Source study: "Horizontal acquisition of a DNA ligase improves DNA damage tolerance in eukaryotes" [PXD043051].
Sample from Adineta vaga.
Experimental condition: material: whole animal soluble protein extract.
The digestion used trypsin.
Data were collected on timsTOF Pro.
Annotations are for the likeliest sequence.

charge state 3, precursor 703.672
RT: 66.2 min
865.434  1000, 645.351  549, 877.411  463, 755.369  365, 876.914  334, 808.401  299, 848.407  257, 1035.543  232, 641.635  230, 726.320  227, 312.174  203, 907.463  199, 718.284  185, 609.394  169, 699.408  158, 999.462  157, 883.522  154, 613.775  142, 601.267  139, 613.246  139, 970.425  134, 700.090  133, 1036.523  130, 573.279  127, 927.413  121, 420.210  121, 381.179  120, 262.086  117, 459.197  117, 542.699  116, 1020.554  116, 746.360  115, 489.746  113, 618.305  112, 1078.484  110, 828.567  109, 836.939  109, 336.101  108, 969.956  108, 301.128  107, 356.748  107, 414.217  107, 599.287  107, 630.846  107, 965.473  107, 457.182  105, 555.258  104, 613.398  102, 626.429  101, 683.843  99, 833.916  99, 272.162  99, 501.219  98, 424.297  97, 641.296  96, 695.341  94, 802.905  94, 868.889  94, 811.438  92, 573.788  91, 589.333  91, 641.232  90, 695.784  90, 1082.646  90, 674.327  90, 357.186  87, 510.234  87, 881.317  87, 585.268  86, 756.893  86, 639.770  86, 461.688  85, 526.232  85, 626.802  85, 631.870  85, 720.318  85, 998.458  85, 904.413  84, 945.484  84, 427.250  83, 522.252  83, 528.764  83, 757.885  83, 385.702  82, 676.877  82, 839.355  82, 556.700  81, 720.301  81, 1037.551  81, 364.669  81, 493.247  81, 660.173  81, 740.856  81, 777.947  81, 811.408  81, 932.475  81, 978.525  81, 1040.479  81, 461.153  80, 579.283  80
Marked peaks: 312.174 y2, 414.217 b4, 626.802 y11^2, 645.351 y5, 726.320 b8-H2O, 746.360 y14-H2O^2, 755.369 y14^2, 808.401 y6, 848.407 y16^2, 865.434 y7, 876.914 y17^2, 877.411 y17^2 M+1, 969.956 y18^2, 978.525 y8, 998.458 y19^2, 1035.543 y9
Interpretation: IGWGGEGSLGC[Carbamidomethyl]GIGYGYLHR (99%)
Mods: carbamidomethylation on C11
Elemental formula: C94H137N27O27S
Backbone bonds with an ion: 12 of 19
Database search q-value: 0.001
Precursor neutral mass: 2107.994 Da
Termini: one end was not made by the enzyme
Residues the ladder does not order: G5-E6, G7-L9, G10-C11, G16-L18, H19-R20